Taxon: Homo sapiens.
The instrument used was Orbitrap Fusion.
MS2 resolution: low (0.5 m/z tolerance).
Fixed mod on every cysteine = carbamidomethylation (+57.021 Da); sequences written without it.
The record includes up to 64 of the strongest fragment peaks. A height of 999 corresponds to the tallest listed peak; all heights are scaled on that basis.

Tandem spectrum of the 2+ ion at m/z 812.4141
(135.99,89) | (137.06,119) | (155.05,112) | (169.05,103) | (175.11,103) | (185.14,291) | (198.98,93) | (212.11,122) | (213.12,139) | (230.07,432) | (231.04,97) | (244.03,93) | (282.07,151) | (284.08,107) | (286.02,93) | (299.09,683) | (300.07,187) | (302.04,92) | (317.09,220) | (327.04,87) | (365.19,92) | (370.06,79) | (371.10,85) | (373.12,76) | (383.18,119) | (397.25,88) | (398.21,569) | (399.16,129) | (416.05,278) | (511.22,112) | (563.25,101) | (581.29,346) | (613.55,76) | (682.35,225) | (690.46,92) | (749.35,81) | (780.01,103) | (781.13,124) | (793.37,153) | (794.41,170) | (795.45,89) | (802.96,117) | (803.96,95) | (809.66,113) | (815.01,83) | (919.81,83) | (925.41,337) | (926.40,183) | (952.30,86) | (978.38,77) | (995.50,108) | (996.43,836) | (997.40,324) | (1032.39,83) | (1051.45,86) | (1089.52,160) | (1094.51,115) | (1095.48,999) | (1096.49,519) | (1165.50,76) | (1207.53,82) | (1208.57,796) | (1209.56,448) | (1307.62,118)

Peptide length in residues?
Its length is 15 residues.

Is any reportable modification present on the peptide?
Yes. On the peptide: a heavy SILAC label on R15.

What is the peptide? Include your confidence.
NDSVIVADQTPTPTR(+10) [99%]

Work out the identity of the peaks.
y1 +R(+10) (185.14) | y2 +T (286.02) | y3 +P (383.18) | y5 +PT (581.29) | y6 +T (682.35) | y8 +DQ (925.41) | y9 +A (996.43) | y10 +V (1095.48) | y11 +I (1208.57) | y12 +V (1307.62) | b2 +ND (230.07) | b3 +S (317.09) | b4 +V (416.05) | y3-H2O (365.19) | y5-H2O (563.25) | y7-NH3 (793.37) | y9-H2O (978.38) | b2-H2O (212.11) | b2-NH3 (213.12) | b3-H2O (299.09) | b4-H2O (398.21) | b5-H2O (511.22) | y8 isotope (926.40) | y9 isotope (997.40) | y10 isotope (1096.49) | y11 isotope (1209.56)